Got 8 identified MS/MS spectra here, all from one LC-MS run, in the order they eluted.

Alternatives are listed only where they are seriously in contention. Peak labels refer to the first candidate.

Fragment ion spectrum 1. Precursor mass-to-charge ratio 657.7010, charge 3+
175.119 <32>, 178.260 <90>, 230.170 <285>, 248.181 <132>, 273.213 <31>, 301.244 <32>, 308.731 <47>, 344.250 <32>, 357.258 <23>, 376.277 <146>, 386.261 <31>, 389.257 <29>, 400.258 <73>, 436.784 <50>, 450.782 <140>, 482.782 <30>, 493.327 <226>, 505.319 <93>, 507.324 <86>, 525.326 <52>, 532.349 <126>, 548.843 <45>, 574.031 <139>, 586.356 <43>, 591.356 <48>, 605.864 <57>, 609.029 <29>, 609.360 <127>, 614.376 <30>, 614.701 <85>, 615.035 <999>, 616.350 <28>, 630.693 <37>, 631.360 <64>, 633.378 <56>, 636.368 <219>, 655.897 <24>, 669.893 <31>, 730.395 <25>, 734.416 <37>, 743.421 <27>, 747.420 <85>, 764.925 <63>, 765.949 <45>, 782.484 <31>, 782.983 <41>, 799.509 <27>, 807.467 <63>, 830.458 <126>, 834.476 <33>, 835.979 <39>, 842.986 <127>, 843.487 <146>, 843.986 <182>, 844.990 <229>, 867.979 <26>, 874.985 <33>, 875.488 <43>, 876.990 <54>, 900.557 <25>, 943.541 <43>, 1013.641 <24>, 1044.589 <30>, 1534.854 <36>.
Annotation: y1 +K[+229.1629] at 376.277, y2 +E at 505.319, y3 +Q at 633.378, y4 +N at 747.420, b4^2 at 482.782, y3-17 at 616.350, y4-17 at 730.395, y5-64 at 830.458, y6-64 at 943.541, y7-64 at 1044.589, b3-64 at 799.509, b4-64 at 900.557, b5-64 at 1013.641, p-64^3 at 636.368, intact tag at 230.170
ID: [+229.1629]-M[+15.9949]K[+229.1629]ETIM[+15.9949]NQEK[+229.1629]
Certainty: very likely
Could also be: none close
Monoisotopic mass: 1970.0785 Da
Error: +1.3 ppm
Share of listed intensity explained: 23%
Order not shown by the fragments: M1-T4, I5-M6

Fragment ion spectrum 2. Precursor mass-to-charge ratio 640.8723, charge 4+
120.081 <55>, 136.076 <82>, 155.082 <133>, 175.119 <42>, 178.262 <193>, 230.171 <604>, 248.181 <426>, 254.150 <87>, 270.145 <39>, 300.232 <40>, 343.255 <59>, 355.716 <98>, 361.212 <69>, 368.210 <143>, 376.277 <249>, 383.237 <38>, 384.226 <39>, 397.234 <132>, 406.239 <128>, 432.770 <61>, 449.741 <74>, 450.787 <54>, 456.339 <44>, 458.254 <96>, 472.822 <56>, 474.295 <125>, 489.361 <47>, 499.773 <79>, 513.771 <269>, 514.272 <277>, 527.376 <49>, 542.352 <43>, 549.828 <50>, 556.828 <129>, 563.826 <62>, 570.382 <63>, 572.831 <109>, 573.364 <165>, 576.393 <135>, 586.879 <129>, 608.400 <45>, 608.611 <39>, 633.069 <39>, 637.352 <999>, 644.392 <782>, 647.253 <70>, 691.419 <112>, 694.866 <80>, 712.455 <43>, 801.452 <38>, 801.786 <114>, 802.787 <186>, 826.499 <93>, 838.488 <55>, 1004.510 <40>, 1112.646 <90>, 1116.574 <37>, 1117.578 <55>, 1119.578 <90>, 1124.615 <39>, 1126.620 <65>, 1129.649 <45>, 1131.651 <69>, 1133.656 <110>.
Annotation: y6 at 647.253, y7 +K[+229.1629] at 1004.510, y9^2 +IR at 637.352, y10^2 +D at 694.866, b1 +[+229.1629]-M at 361.212, b2 +I at 474.295, b4^2 +LK[+229.1629] at 472.822, b6^2 +ID at 586.879, b7^2 +D at 644.392, intact tag at 230.171
ID: [+229.1629]-MILK[+229.1629]IDDIRK[+229.1629]PGESEE
Certainty: very likely
Could also be: none close
Monoisotopic mass: 2559.4551 Da
Error: +2.0 ppm
Share of listed intensity explained: 36%
Protein: T-complex protein 1 subunit epsilon (Cct5, G3H7K5)
Order not shown by the fragments: L3-K4, I5-D6, I8-R9, P11-E16

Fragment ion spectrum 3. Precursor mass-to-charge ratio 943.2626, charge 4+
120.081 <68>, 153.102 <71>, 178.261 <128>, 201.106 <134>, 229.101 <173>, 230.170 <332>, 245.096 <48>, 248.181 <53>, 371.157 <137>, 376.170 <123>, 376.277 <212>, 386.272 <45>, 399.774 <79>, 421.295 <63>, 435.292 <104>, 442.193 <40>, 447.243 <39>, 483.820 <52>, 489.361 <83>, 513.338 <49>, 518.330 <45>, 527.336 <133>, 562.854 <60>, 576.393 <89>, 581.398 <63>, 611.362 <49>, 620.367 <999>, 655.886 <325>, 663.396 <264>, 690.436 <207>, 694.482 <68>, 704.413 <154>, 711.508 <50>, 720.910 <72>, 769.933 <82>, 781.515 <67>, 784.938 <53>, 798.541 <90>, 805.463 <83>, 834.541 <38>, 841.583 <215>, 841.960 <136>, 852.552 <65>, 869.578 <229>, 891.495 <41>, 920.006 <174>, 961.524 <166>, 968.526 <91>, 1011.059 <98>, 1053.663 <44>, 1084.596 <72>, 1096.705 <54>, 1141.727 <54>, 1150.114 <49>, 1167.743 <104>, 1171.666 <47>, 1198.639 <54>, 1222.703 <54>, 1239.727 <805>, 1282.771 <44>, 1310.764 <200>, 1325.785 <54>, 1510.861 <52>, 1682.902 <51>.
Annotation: y1 +K[+229.1629] at 376.277, y2 +L at 489.361, y3 +S at 576.393, y4 +N at 690.436, y5 +D at 805.463, y6 +Y at 968.526, y7 +K[+229.1629] at 1325.785, y7^2 at 663.396, y8^2 +D at 720.910, y9^2 +Q at 784.938, y10 +N at 1682.902, y10^2 at 841.960, y11^2 +V at 891.495, y12^2 +G at 920.006, b1 +[+229.1629]-R at 386.272, b4 +VII at 711.508, b5 +S at 798.541, b5^2 at 399.774, b6 +A at 869.578, b6^2 at 435.292, b7^2 +P at 483.820, b8 +S at 1053.663, b8^2 at 527.336, b9^2 +A at 562.854, b10 +D at 1239.727, b10^2 at 620.367, b11 +A at 1310.764, b11^2 at 655.886, b12^2 +P at 704.413, b13^2 +M at 769.933, b3-17 at 581.398, b4-17 at 694.482, b5-17 at 781.515, b6-17 at 852.552, b8-18^2 at 518.330, b10-17 at 1222.703, b10-18^2 at 611.362, a6 at 841.583, a11 at 1282.771, int PM-28 at 201.106, int PM at 229.101, int PSAD at 371.157, int PMF at 376.170, int PSADA at 442.193, immonium F at 120.081, intact tag at 230.170
ID: [+229.1629]-RVIISAPSADAPMFVM[+15.9949]GVNQDK[+229.1629]YDNSLK[+229.1629]
Certainty: very likely
Could also be: [+229.1629]-RVIISAPSADAPM[+15.9949]FVMGVNQDK[+229.1629]YDNSLK[+229.1629] (long shot)
Monoisotopic mass: 3769.0151 Da
Error: +1.6 ppm
Share of listed intensity explained: 84%
Order not shown by the fragments: V2-I4, F14-M16

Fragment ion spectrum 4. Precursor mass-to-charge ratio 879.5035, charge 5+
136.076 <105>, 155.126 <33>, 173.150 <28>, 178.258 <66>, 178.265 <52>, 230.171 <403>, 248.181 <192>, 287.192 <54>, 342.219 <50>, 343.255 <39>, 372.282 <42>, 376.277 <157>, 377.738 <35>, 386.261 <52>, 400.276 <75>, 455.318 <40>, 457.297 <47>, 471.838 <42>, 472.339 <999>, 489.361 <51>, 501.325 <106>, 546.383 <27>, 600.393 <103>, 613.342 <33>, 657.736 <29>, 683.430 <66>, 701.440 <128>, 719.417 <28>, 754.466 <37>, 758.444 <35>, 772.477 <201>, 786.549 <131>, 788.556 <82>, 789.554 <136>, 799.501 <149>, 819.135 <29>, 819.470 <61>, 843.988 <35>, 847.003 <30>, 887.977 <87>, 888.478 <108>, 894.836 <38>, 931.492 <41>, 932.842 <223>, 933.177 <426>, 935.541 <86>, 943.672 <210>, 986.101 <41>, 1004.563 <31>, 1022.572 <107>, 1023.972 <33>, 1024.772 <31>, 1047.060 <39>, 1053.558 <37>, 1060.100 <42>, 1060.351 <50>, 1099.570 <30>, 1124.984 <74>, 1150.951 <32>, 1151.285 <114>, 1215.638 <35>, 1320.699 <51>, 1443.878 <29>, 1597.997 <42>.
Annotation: y1 +K[+229.1629] at 376.277, y2 +I at 489.361, y4 +PK[+229.1629] at 943.672, y4^2 at 472.339, y10 at 1597.997, y10^2 at 799.501, b1 +[+229.1629]-G at 287.192, b2 +I at 400.276, b3 +T at 501.325, b4 +V at 600.393, b5 +T at 701.440, b6 +A at 772.477, b7 +Y at 935.541, b8 +S at 1022.572, b19^3 at 819.135, b22^3 +PED at 932.842, b28^3 at 1150.951, b5-18 at 683.430, b6-18 at 754.466, b8-18 at 1004.563, a2 at 372.282, int K[+229.1629]P at 455.318, immonium Y at 136.076, intact tag at 230.171, b19^3 iso1 at 819.470, b22^3 iso1 at 933.177, b28^3 iso1 at 1151.285
ID: [+229.1629]-GITVTAYSPLGSPNRPWAK[+229.1629]PEDPSLLEDPK[+229.1629]IK[+229.1629]
Certainty: very likely
Could also be: none close
Monoisotopic mass: 4392.4868 Da
Error: -1.3 ppm
Share of listed intensity explained: 67%
Protein: Aldose reductase-related protein 2 (AKR1B8, O08782)
Order not shown by the fragments: P9-K19, P20-D22, P23-D28, P29-K30

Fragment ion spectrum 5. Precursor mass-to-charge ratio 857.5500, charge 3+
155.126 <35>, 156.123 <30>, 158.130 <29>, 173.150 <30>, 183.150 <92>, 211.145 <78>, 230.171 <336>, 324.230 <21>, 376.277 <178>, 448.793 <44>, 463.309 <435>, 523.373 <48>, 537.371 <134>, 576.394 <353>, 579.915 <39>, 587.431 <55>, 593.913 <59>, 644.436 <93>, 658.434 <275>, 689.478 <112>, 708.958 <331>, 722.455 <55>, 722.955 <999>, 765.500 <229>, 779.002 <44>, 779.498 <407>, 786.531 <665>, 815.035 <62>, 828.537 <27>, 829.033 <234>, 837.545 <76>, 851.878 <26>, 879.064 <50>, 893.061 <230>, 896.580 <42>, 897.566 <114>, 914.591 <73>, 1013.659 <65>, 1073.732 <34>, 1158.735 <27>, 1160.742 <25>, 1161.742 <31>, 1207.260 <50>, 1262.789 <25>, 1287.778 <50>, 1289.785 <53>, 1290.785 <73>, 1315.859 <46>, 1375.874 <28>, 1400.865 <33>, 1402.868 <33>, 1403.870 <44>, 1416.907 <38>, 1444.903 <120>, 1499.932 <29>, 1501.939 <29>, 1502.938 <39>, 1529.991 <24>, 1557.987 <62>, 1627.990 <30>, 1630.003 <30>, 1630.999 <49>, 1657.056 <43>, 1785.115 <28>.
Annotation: y1 +K[+229.1629] at 376.277, y2 +S at 463.309, y3 +I at 576.394, y4 +I at 689.478, y5 +P at 786.531, y6 +Q at 914.591, y7 +V at 1013.659, b1 +[+229.1629]-K[+229.1629] at 587.431, b3 +K[+229.1629]E at 1073.732, b3^2 at 537.371, b4^2 +L at 593.913, b5 +E at 1315.859, b5^2 at 658.434, b6 +E at 1444.903, b6^2 at 722.955, b7 +I at 1557.987, b7^2 at 779.498, b8 +V at 1657.056, b8^2 at 829.033, b9 +Q at 1785.115, b9^2 at 893.061, y6-18 at 896.580, y6-17 at 897.566, y6-18^2 at 448.793, a6 at 1416.907, a7 at 1529.991, p-17^3 at 851.878, int PI-28 at 183.150, int PI at 211.145, int PII at 324.230, intact tag at 230.171
ID: [+229.1629]-K[+229.1629]K[+229.1629]ELEEIVQPIISK[+229.1629]
Certainty: near certain
Could also be: none close
Monoisotopic mass: 2569.6230 Da
Error: +2.0 ppm
Share of listed intensity explained: 75%
Order not shown by the fragments: K2-E3

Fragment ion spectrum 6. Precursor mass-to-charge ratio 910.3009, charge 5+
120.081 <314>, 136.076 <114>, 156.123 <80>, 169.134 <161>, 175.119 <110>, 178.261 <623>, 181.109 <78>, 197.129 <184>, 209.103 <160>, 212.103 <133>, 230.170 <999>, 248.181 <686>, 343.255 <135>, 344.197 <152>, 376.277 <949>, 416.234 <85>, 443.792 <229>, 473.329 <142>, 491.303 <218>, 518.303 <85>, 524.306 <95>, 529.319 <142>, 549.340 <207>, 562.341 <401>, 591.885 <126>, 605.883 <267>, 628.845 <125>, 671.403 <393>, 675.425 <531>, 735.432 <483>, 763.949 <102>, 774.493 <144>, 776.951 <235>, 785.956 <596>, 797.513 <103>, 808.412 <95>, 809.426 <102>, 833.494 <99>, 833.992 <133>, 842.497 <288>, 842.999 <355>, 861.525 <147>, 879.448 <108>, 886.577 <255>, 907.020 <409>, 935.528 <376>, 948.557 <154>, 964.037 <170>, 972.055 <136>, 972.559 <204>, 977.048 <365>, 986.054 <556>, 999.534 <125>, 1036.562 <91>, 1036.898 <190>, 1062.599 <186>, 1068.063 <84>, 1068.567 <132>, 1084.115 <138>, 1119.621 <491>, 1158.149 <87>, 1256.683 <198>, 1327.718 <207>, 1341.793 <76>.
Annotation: y1 +K[+229.1629] at 376.277, y2 +D at 491.303, y3 +A at 562.341, y4 +L at 675.425, y5 +V at 774.493, y6 +S at 861.525, y7 +S at 948.557, y8 +N at 1062.599, y9 +G at 1119.621, y10 +H at 1256.683, y10^2 at 628.845, y11 +A at 1327.718, y18^2 at 999.534, y19^2 +H at 1068.063, b2 +[+229.1629]-DA at 416.234, b3 +I at 529.319, b4 +K[+229.1629] at 886.577, b4^2 at 443.792, b6^2 +PN at 549.340, b7^2 +L at 605.883, b8 +M at 1341.793, b8^2 at 671.403, b9^2 +Q at 735.432, b10^2 +T at 785.956, b11^2 +L at 842.497, b12^2 +E at 907.020, b13^2 +G at 935.528, b14^2 +T at 986.054, b16^2 +PV at 1084.115, b25^3 at 1036.562, b10-18^2 at 776.951, b11-18^2 at 833.494, b11-17^2 at 833.992, b14-18^2 at 977.048, int PV-28 at 169.134, int HA-28 at 181.109, int PV at 197.129, int HA at 209.103, int PN at 212.103, int PVF at 344.197, immonium F at 120.081, intact tag at 230.170, b11^2 iso1 at 842.999, b25^3 iso1 at 1036.898, y19^2 iso1 at 1068.567
ID: [+229.1629]-DAIK[+229.1629]PNLMQTLEGTPVFVHAGPFANIAHGNSSVLADK[+229.1629]
Certainty: near certain
Could also be: none close
Monoisotopic mass: 4546.4615 Da
Error: +1.5 ppm
Share of listed intensity explained: 79%
Protein: Monofunctional C1-tetrahydrofolate synthase, mitochondrial (Mthfd1l, G3GU10)
Order not shown by the fragments: D1-A2, P5-N6, P15-V16, F17-V18, A20-N25

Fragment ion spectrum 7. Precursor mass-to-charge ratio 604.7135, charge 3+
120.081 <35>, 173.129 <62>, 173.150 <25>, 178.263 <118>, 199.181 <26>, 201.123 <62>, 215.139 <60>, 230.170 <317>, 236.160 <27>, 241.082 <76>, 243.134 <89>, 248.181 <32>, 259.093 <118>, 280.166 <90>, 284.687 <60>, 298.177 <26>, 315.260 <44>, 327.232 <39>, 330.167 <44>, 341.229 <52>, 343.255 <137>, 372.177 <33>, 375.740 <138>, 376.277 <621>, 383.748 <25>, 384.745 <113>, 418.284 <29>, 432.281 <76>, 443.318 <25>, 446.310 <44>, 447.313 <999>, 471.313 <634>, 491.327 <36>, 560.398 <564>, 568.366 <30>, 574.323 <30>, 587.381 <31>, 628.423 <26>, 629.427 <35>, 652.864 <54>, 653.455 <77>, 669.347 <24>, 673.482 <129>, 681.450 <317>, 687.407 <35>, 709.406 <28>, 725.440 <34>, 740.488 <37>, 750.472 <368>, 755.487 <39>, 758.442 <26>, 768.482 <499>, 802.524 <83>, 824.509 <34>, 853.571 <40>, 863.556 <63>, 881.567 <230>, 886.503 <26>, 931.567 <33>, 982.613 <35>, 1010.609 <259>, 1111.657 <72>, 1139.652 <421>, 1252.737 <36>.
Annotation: y1 +K[+229.1629] at 376.277, y2 +A at 447.313, y3 +L at 560.398, y4 +L at 673.482, y5 +E at 802.524, y6 +E at 931.567, b1 +[+229.1629]-I at 343.255, b2 +Q at 471.313, b3 +P at 568.366, b4 +L at 681.450, b5 +S at 768.482, b6 +L at 881.567, b7 +E at 1010.609, b8 +E at 1139.652, b9 +L at 1252.737, b5-18 at 750.472, b6-18 at 863.556, a1 at 315.260, a2 at 443.318, a4 at 653.455, a5 at 740.488, a6 at 853.571, a7 at 982.613, a8 at 1111.657, int LS-28 at 173.129, int LS at 201.123, int LE-28 at 215.139, int EE-18 at 241.082, int LE at 243.134, int EE at 259.093, int PLS-18 at 280.166, int PLS at 298.177, int SLE at 330.167, int LEE at 372.177, int PLSLEE at 669.347, intact tag at 230.170
ID: [+229.1629]-IQPLSLEELLAK[+229.1629]
Certainty: near certain
Could also be: none close
Monoisotopic mass: 1811.1174 Da
Error: +0.7 ppm
Share of listed intensity explained: 84%
Protein: Probable ATP-dependent RNA helicase DDX23 (Ddx23, G3I6K0)
Order not shown by the fragments: none

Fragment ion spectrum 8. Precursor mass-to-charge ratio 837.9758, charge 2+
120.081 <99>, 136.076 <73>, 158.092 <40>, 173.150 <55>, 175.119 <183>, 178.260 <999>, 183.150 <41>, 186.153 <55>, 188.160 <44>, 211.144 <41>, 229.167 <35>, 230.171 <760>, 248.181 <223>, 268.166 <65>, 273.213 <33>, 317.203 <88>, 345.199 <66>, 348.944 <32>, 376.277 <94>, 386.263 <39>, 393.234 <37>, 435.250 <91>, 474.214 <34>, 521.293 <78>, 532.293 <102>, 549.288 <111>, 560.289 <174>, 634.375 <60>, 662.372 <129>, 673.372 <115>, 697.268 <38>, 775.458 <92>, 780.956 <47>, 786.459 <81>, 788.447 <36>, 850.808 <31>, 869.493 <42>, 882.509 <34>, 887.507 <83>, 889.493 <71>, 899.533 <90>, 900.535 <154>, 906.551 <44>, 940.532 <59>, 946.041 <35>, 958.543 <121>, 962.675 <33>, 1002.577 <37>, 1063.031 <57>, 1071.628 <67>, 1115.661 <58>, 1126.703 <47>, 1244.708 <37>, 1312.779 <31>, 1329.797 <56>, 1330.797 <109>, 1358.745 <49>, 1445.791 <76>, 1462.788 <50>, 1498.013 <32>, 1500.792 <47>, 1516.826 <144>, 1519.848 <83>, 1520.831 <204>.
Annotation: y1 +R at 175.119, y7 at 788.447, y8 +T at 889.493, y9 +L at 1002.577, y10 +I at 1115.661, y11 +E at 1244.708, y12 +N at 1358.745, b1 +[+229.1629]-S at 317.203, b3 +NE at 560.289, b4 +I at 673.372, b5 +L at 786.459, b6 +T at 887.507, b7 +A at 958.543, b8 +I at 1071.628, b10 +IQ at 1312.779, y1-17 at 158.092, y4-17 at 474.214, b6-18 at 869.493, b7-18 at 940.532, a3 at 532.293, intact tag at 230.171
ID: [+229.1629]-SNEILTAIIQGMR
Certainty: near certain
Could also be: none close
Monoisotopic mass: 1673.9337 Da
Error: +2.0 ppm
Share of listed intensity explained: 36%
Order not shown by the fragments: I9-Q10, G11-M12

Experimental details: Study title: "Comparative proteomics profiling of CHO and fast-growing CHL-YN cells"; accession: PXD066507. Sample: Cricetulus griseus. Sample conditions: tmt channels: CHO-K1-IgG cells, CHL-YN-IgG cells, lung tissue (triplicates); fraction: 24. Peptides were produced with trypsin as the protease. Fragmentation by HCD; spectra measured on Orbitrap Fusion Lumos.